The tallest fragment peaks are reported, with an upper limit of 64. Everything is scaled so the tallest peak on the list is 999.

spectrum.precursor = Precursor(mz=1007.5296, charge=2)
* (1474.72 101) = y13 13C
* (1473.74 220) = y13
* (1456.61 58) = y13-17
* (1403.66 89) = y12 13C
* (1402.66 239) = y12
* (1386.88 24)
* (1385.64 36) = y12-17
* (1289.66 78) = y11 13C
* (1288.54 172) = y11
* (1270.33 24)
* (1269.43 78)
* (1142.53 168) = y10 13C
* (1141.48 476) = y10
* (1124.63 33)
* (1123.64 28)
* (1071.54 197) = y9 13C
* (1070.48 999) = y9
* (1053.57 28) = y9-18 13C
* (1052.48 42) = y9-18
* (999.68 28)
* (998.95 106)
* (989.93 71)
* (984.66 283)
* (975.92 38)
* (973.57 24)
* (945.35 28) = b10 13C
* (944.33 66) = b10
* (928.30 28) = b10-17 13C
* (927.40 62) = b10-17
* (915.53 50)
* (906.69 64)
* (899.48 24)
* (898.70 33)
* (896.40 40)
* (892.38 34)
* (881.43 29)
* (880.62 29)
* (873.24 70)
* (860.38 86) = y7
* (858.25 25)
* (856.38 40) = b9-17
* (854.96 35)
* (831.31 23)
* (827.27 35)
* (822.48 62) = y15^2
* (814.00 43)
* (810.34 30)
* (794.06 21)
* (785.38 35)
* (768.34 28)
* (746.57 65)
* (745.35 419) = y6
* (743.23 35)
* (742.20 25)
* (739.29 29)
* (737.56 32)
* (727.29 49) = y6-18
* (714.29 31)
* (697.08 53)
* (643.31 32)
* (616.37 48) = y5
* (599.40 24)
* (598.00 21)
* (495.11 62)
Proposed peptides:
#1 IAS(+27.99)AGIANFAPLDEQNAKR [0.90]
PTMs: formylation on S3
Theoretical neutral mass: 2013.0280 Da
Error: +8.3 ppm
Intensity explained: 68%
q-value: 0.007
Protein: Adherence protein, chitin-binding domain (lp_1697, F9UP60)
Protein's organism: Lactiplantibacillus plantarum
Order taken from the database: I1-A4, G5-I6, P11-L12, Q15-R19

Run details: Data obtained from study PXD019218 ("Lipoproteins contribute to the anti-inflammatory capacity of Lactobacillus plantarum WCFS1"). Sample organism: Lactiplantibacillus plantarum WCFS1. Lactobacillus plantarum WCFS1 wild type and its lgt (prolipoprotein diacylglyceryl transferase) deletion mutant were compared by proteomics of culture supernatant proteins. The aim was to see how loss of lipoprotein acylation changes the secreted proteins, including release of lipoproteins. Experimental condition: strain: WCFS1; material: culture supernatant proteins; medium: chemically defined medium; extract: TCA precipitation, SDS-PAGE gel slices; genotype: lgt deletion mutant; fraction: gel slice 5. The protease here was trypsin. Mass spectrometer LTQ Orbitrap, fragmentation CID. Fragment tolerance: 0.5 m/z.